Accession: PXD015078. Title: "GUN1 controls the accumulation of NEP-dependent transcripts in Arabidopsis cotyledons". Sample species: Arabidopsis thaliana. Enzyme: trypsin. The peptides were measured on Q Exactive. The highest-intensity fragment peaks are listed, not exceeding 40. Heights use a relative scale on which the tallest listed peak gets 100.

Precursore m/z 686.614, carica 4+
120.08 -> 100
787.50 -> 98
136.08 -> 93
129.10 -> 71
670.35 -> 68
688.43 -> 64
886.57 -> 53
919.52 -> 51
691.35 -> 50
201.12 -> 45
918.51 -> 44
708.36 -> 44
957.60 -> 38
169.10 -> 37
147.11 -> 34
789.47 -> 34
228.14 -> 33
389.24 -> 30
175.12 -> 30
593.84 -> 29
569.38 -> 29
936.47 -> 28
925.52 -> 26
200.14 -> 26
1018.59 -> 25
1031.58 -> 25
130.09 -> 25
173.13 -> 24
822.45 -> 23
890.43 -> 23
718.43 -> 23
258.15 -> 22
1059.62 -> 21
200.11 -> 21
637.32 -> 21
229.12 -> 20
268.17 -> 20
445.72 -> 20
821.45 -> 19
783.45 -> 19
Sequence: KANLQDLAALTGGEVITDELGMNLEK (highly likely)
Modified residues: none
Monoisotopic mass: 2742.4110 Da
Matched intensity: 22%
Cleavages seen: 6 of 25
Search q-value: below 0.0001
Neutral mass: 2742.427 Da
Annotated peaks:
m/z 147.11: y1
m/z 389.24: y3
m/z 691.35: y6
m/z 200.14: b2
m/z 783.45: b7
m/z 925.52: b9
m/z 129.10: y1-H2O
m/z 130.09: y1-NH3
m/z 258.15: y2-H2O
m/z 936.47: y18-H2O^2